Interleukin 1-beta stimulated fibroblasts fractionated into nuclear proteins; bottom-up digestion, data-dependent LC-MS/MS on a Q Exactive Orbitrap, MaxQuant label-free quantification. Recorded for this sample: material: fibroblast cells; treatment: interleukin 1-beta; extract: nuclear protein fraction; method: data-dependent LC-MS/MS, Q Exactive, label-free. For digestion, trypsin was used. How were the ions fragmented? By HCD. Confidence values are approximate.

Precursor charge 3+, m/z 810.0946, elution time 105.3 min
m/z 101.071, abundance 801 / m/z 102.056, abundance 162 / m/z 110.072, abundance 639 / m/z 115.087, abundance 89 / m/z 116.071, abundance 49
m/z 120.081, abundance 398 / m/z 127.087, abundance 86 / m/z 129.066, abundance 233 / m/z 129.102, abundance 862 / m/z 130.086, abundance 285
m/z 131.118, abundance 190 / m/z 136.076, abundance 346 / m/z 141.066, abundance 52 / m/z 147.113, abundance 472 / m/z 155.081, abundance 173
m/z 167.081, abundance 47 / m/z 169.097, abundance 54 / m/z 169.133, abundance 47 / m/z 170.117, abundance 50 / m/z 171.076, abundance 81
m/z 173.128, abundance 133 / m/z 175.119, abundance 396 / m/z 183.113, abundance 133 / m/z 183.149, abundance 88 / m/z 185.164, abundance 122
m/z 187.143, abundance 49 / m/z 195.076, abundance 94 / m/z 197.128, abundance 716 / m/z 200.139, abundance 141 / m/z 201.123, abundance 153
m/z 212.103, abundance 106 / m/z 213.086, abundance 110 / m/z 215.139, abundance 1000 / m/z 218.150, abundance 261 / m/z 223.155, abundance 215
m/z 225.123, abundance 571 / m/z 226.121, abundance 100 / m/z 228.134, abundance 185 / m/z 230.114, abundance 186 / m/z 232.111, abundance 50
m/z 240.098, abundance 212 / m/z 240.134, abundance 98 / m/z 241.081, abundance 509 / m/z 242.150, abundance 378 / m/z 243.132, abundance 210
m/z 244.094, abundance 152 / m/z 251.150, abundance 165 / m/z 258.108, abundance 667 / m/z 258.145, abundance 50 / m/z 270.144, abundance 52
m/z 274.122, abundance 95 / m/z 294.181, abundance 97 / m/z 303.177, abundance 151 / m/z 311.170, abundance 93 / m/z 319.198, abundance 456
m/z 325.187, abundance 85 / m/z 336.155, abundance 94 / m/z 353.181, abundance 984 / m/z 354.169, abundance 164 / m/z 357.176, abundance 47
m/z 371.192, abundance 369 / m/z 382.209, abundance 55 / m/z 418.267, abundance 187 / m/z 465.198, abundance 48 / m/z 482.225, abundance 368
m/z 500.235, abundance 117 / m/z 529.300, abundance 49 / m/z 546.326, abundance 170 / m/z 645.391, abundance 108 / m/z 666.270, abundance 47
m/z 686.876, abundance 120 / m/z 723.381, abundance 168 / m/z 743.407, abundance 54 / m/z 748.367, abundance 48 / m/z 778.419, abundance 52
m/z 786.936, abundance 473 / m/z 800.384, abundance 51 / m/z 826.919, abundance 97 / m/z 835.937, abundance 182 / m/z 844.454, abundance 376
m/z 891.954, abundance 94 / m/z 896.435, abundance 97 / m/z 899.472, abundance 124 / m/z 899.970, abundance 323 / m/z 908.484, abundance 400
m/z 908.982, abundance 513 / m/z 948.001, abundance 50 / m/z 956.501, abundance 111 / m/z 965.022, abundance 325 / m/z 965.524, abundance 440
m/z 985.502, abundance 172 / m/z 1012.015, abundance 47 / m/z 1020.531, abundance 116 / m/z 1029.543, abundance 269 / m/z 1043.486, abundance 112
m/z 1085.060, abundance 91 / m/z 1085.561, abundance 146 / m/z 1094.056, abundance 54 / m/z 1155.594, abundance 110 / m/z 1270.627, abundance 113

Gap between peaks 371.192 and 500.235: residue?
The distance between the peaks is 129.043, which fits the residue mass of glutamate (E), 129.043.

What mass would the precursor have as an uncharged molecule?
2427.262 Da, which is the difference m/z − 1.00728 multiplied by 3.

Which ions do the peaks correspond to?
101.071: imm Q
102.056: a1
129.102: y1-H2O
130.086: y1-NH3
147.113: y1
200.139: y2-H2O
201.123: y2-NH3
215.139: a2
218.150: y2
225.123: b2-H2O
228.134: LN internal
230.114: QE-CO internal
240.098: QE-H2O internal
240.134: EK-H2O internal
242.150: LQ internal
243.132: b2
244.094: QD internal
258.108: QE internal
258.145: EK internal
319.198: y3
353.181: b3-H2O
354.169: b3-NH3
357.176: LQD internal
371.192: b3
418.267: y4
482.225: b4-H2O
500.235: b4
529.300: y5-NH3
546.326: y5
645.391: y6
686.876: y12²⁺
778.419: y14-NH3²⁺
786.936: y14²⁺
835.937: y15-NH3²⁺
844.454: y15²⁺
899.472: y16-H2O²⁺
899.970: y16-NH3²⁺
908.484: y16²⁺
908.982: y16²⁺+i
956.501: y17-NH3²⁺
965.022: y17²⁺
965.524: y17²⁺+i
1020.531: y18-H2O²⁺
1029.543: y18²⁺
1085.060: y19-NH3²⁺
1085.561: y19-NH3²⁺+i

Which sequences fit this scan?
ELQELQDSLNAEREKVQVTAK, secure

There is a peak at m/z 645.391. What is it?
The peak at m/z 645.391 is the ion y6, which here means the last 6 residues (VQVTAK), charge 1+.